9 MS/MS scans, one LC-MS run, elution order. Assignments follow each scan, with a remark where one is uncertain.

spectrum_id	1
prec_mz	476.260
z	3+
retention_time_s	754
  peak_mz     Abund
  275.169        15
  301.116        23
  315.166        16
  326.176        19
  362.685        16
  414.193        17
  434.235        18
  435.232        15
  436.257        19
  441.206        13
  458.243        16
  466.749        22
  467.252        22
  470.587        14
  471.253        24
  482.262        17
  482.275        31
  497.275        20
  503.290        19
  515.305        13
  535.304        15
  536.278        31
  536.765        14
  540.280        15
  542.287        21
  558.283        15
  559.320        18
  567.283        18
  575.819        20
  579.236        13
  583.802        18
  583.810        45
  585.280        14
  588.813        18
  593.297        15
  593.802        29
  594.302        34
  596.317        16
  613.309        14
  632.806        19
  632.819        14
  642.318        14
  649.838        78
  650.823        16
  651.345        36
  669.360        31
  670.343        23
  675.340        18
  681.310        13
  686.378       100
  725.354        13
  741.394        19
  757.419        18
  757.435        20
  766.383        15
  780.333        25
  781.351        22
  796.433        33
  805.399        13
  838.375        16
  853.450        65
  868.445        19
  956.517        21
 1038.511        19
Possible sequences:
1. KLNDAQAPK(me)ADNK - uncertain
2. KLNDAQAPKAD(me)NK - outside chance
3. KLNDAQAPKADNK(me) - outside chance
Taxon: Staphylococcus aureus
Assigned peaks (top candidate): 301.116: internal NDA; 362.685: b7-NH3^2; 434.235: y8-H2O^2; 470.587: parent-NH3^3; 471.253: b4; 482.262: b9-NH3^2; 536.278: y10^2; 540.280: internal PK(me)ADN; 542.287: b5; 583.810: b11^2; 593.297: y11^2; 649.838: y12^2; 669.360: y6-NH3; 670.343: b6; 686.378: y6; 741.394: b7; 757.419: y7; 868.445: y8-NH3; 956.517: y9

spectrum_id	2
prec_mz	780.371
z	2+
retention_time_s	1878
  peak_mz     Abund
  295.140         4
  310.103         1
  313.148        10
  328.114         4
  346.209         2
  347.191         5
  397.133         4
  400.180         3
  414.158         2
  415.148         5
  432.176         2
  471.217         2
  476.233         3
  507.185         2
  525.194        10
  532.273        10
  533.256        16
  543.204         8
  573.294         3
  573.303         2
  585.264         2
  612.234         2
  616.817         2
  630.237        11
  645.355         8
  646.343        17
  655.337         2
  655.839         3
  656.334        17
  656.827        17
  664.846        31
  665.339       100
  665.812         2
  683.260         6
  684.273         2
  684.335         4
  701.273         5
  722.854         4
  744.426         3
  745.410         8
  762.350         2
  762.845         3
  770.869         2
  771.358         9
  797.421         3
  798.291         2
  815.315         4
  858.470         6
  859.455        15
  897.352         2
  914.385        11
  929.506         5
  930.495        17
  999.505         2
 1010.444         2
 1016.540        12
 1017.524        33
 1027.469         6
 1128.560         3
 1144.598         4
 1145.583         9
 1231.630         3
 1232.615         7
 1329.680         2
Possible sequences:
1. DDPSQSANVLGEAQ(deam)K - probable
Bonds covered: 12 of 14
Taxon: Staphylococcus aureus
Assigned peaks: 310.103: b3-H2O; 328.114: b3; 347.191: y3; 397.133: b4-H2O; 415.148: b4; 471.217: internal PSQSA; 476.233: y4; 525.194: b5-H2O; 533.256: y5; 543.204: b5; 573.294: y11^2; 585.264: internal PSQSAN; 612.234: b6-H2O; 616.817: y12^2; 630.237: b6; 646.343: y6; 656.334: y13-H2O^2; 656.827: y13-NH3^2; 665.339: y13^2; 683.260: b7-H2O; 701.273: b7; 722.854: y14^2; 745.410: y7; 771.358: parent-H2O^2; 798.291: b8-NH3; 815.315: b8; 859.455: y8; 897.352: b9-NH3; 914.385: b9; 930.495: y9; 999.505: y10-H2O; 1010.444: b10-NH3; 1017.524: y10; 1027.469: b10; 1128.560: y11-NH3; 1145.583: y11; 1232.615: y12; 1329.680: y13

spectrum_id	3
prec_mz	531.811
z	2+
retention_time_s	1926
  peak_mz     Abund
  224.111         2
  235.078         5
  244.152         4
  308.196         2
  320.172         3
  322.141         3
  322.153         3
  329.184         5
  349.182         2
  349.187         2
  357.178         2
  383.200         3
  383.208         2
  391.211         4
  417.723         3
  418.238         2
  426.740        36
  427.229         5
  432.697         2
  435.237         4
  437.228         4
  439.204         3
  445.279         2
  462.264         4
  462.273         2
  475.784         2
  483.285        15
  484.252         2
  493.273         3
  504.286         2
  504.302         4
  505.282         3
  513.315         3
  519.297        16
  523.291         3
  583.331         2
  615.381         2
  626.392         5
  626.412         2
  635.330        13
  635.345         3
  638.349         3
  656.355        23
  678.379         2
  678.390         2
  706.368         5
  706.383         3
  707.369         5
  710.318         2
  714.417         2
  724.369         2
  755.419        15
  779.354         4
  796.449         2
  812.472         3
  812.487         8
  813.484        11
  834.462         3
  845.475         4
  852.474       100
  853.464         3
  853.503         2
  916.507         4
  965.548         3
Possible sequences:
1. PLPVHGIMAK - secure
Bonds covered: 9 of 9
Taxon: Candidatus Lokiarchaeum
Assigned peaks: 308.196: b3; 320.172: y6-NH3^2; 349.187: y3; 391.211: internal PVHG; 426.740: y8^2; 462.273: y4; 483.285: y9^2; 519.297: y5; 523.291: parent-NH3^2; 583.331: b6-H2O; 635.330: internal PVHGIM; 656.355: y6; 714.417: b7; 755.419: y7; 845.475: b8; 852.474: y8; 916.507: b9; 965.548: y9

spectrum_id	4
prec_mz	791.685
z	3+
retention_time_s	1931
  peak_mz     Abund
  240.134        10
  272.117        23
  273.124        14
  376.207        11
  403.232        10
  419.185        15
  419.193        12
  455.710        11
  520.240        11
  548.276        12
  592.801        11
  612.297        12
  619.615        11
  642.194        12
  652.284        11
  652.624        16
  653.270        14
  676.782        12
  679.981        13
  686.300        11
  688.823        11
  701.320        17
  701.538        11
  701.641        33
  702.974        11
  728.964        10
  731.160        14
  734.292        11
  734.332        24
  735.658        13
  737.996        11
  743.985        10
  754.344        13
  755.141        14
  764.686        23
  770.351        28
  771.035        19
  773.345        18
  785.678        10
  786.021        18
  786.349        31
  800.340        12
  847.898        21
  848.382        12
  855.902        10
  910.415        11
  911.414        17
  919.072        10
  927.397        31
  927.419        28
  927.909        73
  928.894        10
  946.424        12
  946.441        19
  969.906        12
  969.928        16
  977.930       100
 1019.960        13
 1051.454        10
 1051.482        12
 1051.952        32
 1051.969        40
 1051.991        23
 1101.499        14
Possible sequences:
1. GDVFTC(cam)SVM(ox)HEALHNHYTQ(-nh3)K - outside chance
2. GDVFTC(cam)SVMH(ox)EALHNHYTQ(-nh3)K - outside chance
3. GDVFTC(cam)SVM(ox)HEALHN(-nh3)HYTQK - outside chance
Assigned peaks (top candidate): 240.134: y2-H2O; 419.193: b4; 455.710: y7^2; 520.240: b5; 612.297: y10^2; 734.332: y18^3; 754.344: y12^2; 770.351: parent-CH4SO^3; 773.345: y6; 785.678: parent-H2O^3; 786.021: parent-NH3^3; 786.349: parent-NH3^3+i; 910.415: y7; 927.397: y15^2; 977.930: y16^2; 1051.454: y17^2

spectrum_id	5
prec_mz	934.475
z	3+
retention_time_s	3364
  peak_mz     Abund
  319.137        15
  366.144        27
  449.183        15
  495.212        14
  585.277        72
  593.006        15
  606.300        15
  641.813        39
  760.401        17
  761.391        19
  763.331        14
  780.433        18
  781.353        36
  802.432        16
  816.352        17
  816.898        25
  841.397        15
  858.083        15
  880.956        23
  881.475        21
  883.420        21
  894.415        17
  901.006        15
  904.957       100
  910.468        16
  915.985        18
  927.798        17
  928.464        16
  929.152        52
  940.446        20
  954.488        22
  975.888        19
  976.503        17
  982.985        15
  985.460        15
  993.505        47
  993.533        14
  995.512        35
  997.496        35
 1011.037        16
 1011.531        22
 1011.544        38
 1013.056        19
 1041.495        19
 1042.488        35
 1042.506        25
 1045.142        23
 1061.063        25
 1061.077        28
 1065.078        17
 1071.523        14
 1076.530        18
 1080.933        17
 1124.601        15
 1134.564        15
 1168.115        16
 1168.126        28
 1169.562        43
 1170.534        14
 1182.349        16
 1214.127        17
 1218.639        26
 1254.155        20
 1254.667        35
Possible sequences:
1. YMATSQVLVPSKDVLQGTEEYLVCK - probable
Bonds covered: 11 of 24
Assigned peaks: 366.144: b3; 449.183: b4-H2O; 585.277: y10^2; 641.813: y11^2; 760.401: b14^2; 763.331: b7-H2O; 781.353: b7; 880.956: b16^2; 883.420: y7; 904.957: y16^2; 928.464: parent-H2O^3; 954.488: y17^2; 993.505: b9; 1011.037: y18^2; 1011.531: y18^2+i; 1041.495: y9; 1042.506: y9+i; 1124.601: y20^2; 1168.115: y21^2; 1169.562: y10; 1218.639: y22^2; 1254.155: y23^2; 1254.667: y23^2+i

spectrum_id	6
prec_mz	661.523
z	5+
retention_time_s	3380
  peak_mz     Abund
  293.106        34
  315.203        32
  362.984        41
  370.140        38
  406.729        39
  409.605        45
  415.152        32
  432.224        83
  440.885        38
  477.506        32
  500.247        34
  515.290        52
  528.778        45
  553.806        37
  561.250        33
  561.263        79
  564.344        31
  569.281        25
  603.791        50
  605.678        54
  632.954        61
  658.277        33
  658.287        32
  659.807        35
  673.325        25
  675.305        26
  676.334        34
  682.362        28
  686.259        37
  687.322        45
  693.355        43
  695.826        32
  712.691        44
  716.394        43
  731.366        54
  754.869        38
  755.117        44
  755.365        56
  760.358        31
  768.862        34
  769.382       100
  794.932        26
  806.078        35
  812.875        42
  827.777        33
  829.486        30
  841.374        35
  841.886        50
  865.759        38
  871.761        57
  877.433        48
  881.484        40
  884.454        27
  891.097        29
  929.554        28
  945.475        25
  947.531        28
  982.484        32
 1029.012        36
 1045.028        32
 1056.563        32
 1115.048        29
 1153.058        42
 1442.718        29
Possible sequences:
1. ADNKFNKEQQN(deam)AFYEILHLPNLNEEQR - uncertain
2. ADNKFNKEQQ(deam)NAFYEILHLPNLNEEQR - outside chance
3. ADN(deam)KFNKEQQNAFYEILHLPNLNEEQR - outside chance
4. ADNKFN(deam)KEQQNAFYEILHLPNLNEEQR - outside chance
Taxon: Staphylococcus aureus
Assigned peaks (top candidate): 432.224: y3; 500.247: y8^2; 561.263: y4; 658.277: y5-NH3; 659.807: b11^2; 675.305: y5; 731.366: b18^3; 760.358: b13-NH3^2; 768.862: b13^2; 841.374: b14-H2O^2; 841.886: b14-NH3^2; 884.454: y14^2; 1115.048: y18^2; 1153.058: b19^2

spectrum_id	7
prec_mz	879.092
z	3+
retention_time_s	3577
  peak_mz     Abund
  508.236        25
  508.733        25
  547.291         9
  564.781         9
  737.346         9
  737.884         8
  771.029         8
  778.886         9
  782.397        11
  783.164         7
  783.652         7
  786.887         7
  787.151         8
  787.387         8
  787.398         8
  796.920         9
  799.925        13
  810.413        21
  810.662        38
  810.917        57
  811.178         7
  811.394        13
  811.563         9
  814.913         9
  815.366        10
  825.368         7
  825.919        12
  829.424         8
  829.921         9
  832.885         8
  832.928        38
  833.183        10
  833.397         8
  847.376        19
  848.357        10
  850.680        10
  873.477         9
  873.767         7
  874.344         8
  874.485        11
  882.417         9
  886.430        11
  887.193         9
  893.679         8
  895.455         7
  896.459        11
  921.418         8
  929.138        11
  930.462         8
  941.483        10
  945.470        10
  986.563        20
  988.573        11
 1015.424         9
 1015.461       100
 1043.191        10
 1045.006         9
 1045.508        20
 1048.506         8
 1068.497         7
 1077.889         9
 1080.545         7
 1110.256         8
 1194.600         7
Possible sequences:
1. FTANIINVIGPETDIPAPDMNTGGR, carrying a sodium ion in place of a proton (+21.982 Da) at an undetermined site - uncertain
Assigned peaks: 508.236: y10^2; 508.733: y10^2+i; 547.291: b5; 564.781: y11^2; 825.368: y16^2; 847.376: y8; 873.477: b8; 986.563: b9; 1015.461: y10; 1045.006: y20^2; 1045.508: y20^2+i

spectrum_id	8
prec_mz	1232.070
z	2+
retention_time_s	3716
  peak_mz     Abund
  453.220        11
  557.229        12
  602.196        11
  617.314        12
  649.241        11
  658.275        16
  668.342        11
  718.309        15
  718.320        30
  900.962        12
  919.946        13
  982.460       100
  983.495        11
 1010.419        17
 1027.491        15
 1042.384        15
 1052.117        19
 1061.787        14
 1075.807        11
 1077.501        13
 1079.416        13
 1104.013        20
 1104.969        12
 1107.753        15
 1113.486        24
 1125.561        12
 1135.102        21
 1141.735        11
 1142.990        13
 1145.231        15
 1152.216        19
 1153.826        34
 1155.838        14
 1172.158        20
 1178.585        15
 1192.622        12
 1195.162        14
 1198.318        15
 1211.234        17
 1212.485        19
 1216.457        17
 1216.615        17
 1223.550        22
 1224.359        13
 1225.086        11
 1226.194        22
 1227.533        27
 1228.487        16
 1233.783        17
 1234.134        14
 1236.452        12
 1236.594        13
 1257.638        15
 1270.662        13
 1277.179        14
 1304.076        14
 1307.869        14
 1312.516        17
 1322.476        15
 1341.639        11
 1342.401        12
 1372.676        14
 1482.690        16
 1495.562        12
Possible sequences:
1. EQQNAFYEILNMPNLN(-nh3)EEQR - outside chance
2. EQQNAFYEILNMPNLNEEQ(-nh3)R - outside chance
Assigned peaks (top candidate): 658.275: y5; 718.320: b6; 982.460: y8; 1010.419: b8; 1113.486: y9; 1223.550: parent-NH3^2; 1227.533: y10; 1236.594: b10

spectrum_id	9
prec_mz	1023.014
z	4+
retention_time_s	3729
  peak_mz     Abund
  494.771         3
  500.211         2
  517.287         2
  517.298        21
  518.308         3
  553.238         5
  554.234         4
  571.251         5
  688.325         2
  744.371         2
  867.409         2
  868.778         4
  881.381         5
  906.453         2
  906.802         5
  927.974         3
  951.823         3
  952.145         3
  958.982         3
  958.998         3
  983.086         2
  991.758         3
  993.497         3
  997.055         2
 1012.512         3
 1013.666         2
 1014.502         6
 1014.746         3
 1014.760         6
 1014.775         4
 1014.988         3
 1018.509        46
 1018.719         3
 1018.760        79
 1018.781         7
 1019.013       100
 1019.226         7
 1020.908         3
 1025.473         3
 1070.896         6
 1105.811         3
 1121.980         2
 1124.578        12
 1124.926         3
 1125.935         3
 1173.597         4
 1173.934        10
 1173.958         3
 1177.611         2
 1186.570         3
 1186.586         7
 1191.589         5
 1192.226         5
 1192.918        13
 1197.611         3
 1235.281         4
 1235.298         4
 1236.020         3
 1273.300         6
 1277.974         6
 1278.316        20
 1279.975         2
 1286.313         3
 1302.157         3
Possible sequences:
1. EQQNAFYEILHLPNLTEEQRN(deam)GFIQSLKDDPSVSK - uncertain
2. EQQNAFYEILHLPN(deam)LTEEQRNGFIQSLKDDPSVSK - outside chance
Assigned peaks (top candidate): 494.771: y9^2; 500.211: b4; 517.298: y5; 553.238: b5-H2O; 571.251: b5; 881.381: b7; 951.823: y25^3; 1018.509: parent-H2O^4; 1018.760: parent-NH3^4; 1019.013: parent-NH3^4+i; 1124.578: y29^3; 1173.597: y30^3; 1173.934: y30^3+i; 1186.586: y11-NH3; 1191.589: b30^3; 1235.298: y32^3; 1277.974: y33^3; 1278.316: y33^3+i; 1302.157: y23^2

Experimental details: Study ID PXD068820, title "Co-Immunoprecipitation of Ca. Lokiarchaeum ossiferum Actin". The sample under study is from Candidatus Lokiarchaeum ossiferum. Mild formaldehyde crosslinking, detergent lysis, anti-Lokiactin or IgG magnetic-bead IP; on-bead LysC/trypsin digestion, C18 StageTips; nanoLC (Aurora C18, 60 min gradient) on timsTOF HT in DDA-PASEF mode; FragPipe label-free quantification. Sample details: material: formaldehyde-crosslinked cell lysate; treatment: anti-Lokiactin antibody pull-down; extract: immunoprecipitation, on-bead digest. The protein sample was treated with trypsin for digestion. The peptides were measured on timsTOF HT.